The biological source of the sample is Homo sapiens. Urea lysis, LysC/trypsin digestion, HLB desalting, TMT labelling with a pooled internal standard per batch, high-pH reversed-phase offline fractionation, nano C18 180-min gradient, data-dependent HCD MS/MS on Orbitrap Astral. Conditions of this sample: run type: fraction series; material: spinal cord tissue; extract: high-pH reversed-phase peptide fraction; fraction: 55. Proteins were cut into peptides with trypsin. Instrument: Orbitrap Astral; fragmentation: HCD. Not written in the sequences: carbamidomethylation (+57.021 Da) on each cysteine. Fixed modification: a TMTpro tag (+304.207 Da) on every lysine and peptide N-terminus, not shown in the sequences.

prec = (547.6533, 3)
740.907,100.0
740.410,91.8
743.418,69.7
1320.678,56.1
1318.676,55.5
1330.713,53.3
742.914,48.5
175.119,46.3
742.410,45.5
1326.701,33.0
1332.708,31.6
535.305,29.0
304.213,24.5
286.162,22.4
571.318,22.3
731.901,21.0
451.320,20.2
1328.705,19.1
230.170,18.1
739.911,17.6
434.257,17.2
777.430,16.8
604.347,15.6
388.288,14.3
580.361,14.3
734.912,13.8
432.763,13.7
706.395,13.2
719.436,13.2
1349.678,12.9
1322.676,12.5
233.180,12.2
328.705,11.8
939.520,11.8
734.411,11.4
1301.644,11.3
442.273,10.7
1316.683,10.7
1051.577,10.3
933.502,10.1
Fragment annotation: y1 +R (175.119) | y2²⁺ +K (304.213) | y4²⁺ +QE (432.763) | y7²⁺ +TIE (604.347) | b1 +E (434.257) | b2 +T (535.305) | b4 +IE (777.430) | y3-NH3 (719.436)
Possible sequences:
1. ETIEQEKR, probability 99%
Modified residues: only the fixed ones
Precursor error: -0.6 ppm
From protein: Thymosin beta-10 (TMSB10, P63313)
Location: 33-40
Species: Homo sapiens
Neutral mass: 1639.938 Da
Order taken from the database: I3-E4, Q5-E6